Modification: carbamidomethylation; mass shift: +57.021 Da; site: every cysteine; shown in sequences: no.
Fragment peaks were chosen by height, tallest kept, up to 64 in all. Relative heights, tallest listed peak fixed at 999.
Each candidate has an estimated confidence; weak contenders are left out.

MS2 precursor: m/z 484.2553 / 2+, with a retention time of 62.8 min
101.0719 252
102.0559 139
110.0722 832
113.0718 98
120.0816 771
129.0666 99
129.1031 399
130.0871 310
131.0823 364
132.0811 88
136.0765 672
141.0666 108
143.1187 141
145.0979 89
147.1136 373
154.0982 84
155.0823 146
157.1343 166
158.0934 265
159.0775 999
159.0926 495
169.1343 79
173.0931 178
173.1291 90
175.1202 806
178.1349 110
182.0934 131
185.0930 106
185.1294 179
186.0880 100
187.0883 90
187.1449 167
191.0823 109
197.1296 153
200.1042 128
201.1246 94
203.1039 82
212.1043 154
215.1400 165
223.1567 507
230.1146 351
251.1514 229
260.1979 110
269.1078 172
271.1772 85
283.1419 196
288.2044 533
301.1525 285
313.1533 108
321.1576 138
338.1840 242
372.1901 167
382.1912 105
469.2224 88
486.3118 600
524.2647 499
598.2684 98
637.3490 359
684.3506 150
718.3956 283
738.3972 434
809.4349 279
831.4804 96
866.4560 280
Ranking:
- TGATLWYR 0.99
Formula: C45H66N12O12 | Error: +3.9 ppm | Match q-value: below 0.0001 | Source protein: ABC1 atypical kinase-like domain-containing protein (CAALFM_C402160CA, A0A1D8PLH5) | Taxon: Candida albicans
Annotated peaks: {"101.0719": "int. GA-CO", "129.0666": "int. GA", "131.0823": "a2", "136.0765": "Imm-Y", "141.0666": "b2-H2O", "145.0979": "int. AT-CO", "155.0823": "int. AT-H2O", "158.0934": "y1-NH3", "159.0775": "b2", "159.0926": "Imm-W", "173.0931": "int. AT", "175.1202": "y1", "187.1449": "int. TL-CO", "197.1296": "int. TL-H2O", "212.1043": "b3-H2O", "215.1400": "int. TL", "230.1146": "b3", "313.1533": "b4-H2O", "321.1576": "y2-NH3", "338.1840": "y2", "524.2647": "y3", "637.3490": "y4", "738.3972": "y5", "809.4349": "y6", "866.4560": "y7"}

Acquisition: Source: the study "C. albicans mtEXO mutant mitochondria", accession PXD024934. The sample was prepared from Candida albicans. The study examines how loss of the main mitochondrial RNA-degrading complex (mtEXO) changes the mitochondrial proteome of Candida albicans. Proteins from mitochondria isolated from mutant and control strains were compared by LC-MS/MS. Recorded for this sample: material: isolated mitochondria; extract: FASP trypsin digest. Digestion protease: trypsin. Data were collected with HCD fragmentation on LTQ Orbitrap Elite.